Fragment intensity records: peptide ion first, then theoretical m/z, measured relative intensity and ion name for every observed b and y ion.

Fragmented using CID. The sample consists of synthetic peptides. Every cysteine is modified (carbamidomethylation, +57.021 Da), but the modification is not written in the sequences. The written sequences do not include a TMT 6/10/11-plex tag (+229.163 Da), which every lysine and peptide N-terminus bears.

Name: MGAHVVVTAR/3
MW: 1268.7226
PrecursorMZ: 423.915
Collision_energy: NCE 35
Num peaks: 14
175.119 20 y1
246.156 20 y2
313.668 999 b4(2+)
322.708 40 y6(2+)
347.204 90 y3
363.202 779 b5(2+)
391.238 40 y7(2+)
412.736 210 b6(2+)
446.272 360 y4
462.270 80 b7(2+)
489.269 170 b3
545.341 699 y5
626.328 200 b4
644.409 210 y6

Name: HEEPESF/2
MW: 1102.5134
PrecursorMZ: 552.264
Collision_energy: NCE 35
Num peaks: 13
166.086 20 y1
253.118 160 y2
361.687 90 b4(2+)
367.229 50 b1
426.208 539 b5(2+)
469.724 899 b6(2+)
479.214 619 y4
496.272 90 b2
608.256 20 y5
625.314 999 b3
722.367 20 b4
851.410 290 b5
938.442 30 b6

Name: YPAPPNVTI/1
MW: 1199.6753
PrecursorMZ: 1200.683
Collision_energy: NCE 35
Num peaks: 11
393.234 60 b1
490.286 30 b2
543.314 30 y5
561.323 230 b3
640.366 999 y6
658.376 20 b4
711.404 10 y7
808.456 370 y8
869.472 120 b6
968.540 300 b7
1069.588 190 b8

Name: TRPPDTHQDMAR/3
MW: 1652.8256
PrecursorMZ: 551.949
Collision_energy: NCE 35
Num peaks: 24
175.119 50 y1
244.163 10 b2(2+)
246.156 20 y2
310.645 10 y5(2+)
331.218 10 b1
341.216 10 b4(2+)
377.197 420 y3
379.174 50 y6(2+)
398.729 659 b5(2+)
429.698 70 y7(2+)
449.253 30 b6(2+)
487.319 50 b2
492.223 40 y4
517.783 60 b7(2+)
535.738 60 y9(2+)
581.812 40 b8(2+)
584.372 50 b3
620.282 70 y5
639.325 999 b9(2+)
704.846 50 b10(2+)
740.364 230 b11(2+)
757.341 40 y6
796.451 50 b5
858.389 310 y7

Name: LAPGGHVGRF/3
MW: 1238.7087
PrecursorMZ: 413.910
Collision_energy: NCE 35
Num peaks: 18
166.086 10 y1
308.172 230 y5(2+)
336.682 80 y6(2+)
343.254 130 b1
365.193 999 y7(2+)
379.209 350 y3
381.727 410 b6(2+)
431.261 50 b7(2+)
449.238 40 y9(2+)
459.772 10 b8(2+)
478.277 480 y4
568.366 60 b4
615.336 30 y5
625.387 360 b5
672.358 20 y6
729.379 40 y7
762.446 10 b6
826.432 10 y8

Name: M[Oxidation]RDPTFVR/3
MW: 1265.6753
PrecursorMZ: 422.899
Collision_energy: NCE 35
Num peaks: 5
175.119 95 y1
324.670 999 b3(2+)
497.255 48 b6(2+)
546.789 95 b7(2+)
619.356 904 y5

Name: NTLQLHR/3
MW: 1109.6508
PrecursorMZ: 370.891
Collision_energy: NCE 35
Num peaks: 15
156.593 40 y2(2+)
175.119 130 y1
213.135 70 y3(2+)
277.164 110 y4(2+)
312.178 250 y2
333.706 30 y5(2+)
344.213 80 b1
384.230 20 y6(2+)
425.262 629 y3
445.261 999 b2
468.777 70 b6(2+)
553.320 869 y4
558.345 320 b3
686.403 110 b4
799.488 20 b5

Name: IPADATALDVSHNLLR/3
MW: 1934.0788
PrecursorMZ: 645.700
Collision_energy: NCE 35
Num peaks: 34
288.203 67 y2
326.698 135 y5(2+)
343.254 303 b1
370.214 135 y6(2+)
401.287 112 y3
419.748 270 y7(2+)
477.262 180 y8(2+)
511.344 146 b3
515.330 404 y4
533.804 314 y9(2+)
569.322 123 y10(2+)
619.846 123 y11(2+)
626.371 528 b4
652.389 348 y5
655.365 79 y12(2+)
697.408 393 b5
710.885 90 b12(2+)
712.878 34 y13(2+)
739.421 999 y6
767.907 236 b13(2+)
796.923 561 y15(2+)
798.456 303 b6
824.449 348 b14(2+)
838.489 359 y7
869.493 460 b7
880.991 438 b15(2+)
953.516 707 y8
982.577 101 b8
1066.600 258 y9
1097.604 247 b9
1137.637 79 y10
1196.672 56 b10
1238.685 22 y11
1283.704 56 b11

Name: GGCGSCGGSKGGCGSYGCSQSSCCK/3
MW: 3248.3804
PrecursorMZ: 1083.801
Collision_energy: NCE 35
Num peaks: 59
344.213 25 b2
376.276 175 y1
504.244 75 b3
536.306 200 y2
561.265 100 b4
623.265 25 y8(2+)
648.297 125 b5
683.834 350 b10(2+)
696.337 300 y3
712.345 150 b11(2+)
733.307 25 y10(2+)
740.855 150 b12(2+)
783.369 575 y4
805.334 50 y12(2+)
808.328 175 b6
820.871 225 b13(2+)
849.382 250 b14(2+)
865.349 150 b7
870.401 924 y5
885.349 50 y13(2+)
892.898 724 b15(2+)
913.860 50 y14(2+)
922.371 150 b8
942.371 100 y15(2+)
974.429 500 b16(2+)
998.460 275 y6
1002.940 425 b17(2+)
1009.403 250 b9
1085.492 75 y7
1121.000 300 y16(2+)
1126.471 200 b19(2+)
1164.516 250 y17(2+)
1190.501 849 b20(2+)
1193.026 150 y18(2+)
1221.537 425 y19(2+)
1234.017 400 b21(2+)
1245.522 275 y8
1277.533 250 b22(2+)
1301.552 225 y20(2+)
1302.544 999 y9
1345.068 125 y21(2+)
1357.548 150 b23(2+)
1366.661 200 b10
1373.579 225 y22(2+)
1423.682 250 b11
1437.563 225 b24(2+)
1453.595 100 y23(2+)
1465.607 350 y10
1480.704 75 b12
1482.105 225 y24(2+)
1552.639 125 y11
1609.661 200 y12
1640.734 25 b13
1697.756 25 b14
1769.691 75 y13
1784.788 50 b15
1826.713 75 y14
1883.734 225 y15
1947.851 50 b16